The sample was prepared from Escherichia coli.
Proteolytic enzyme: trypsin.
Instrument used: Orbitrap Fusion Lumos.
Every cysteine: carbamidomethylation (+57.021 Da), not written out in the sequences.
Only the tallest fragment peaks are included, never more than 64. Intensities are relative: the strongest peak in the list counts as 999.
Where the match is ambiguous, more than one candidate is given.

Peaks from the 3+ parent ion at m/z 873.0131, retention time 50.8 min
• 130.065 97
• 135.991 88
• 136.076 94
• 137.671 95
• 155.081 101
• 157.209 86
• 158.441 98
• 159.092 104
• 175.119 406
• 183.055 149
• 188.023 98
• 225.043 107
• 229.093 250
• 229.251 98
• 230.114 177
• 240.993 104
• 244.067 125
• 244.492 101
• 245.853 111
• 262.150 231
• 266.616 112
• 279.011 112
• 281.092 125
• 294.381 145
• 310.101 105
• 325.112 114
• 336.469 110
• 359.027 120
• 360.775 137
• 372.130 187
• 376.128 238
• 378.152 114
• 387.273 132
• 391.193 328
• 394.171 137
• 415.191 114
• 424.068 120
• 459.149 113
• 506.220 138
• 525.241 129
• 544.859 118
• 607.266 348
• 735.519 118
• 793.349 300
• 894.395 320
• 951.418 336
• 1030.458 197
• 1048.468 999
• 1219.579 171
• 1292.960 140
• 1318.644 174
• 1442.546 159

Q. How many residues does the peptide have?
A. Peptide length = 23 residues.

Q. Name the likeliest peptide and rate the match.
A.
1) GGNM(+15.99)VDQDWM(+15.99)DSSNPGTWTDESR	high

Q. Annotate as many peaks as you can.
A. 155.081: internal-PG, 159.092: imm. W, 175.119: y1, 229.093: b3, 262.150: y2, 376.128: b4, 391.193: y3, 506.220: y4, 607.266: y5, 793.349: y6, 894.395: y7, 951.418: y8, 1030.458: y9-H2O, 1048.468: y9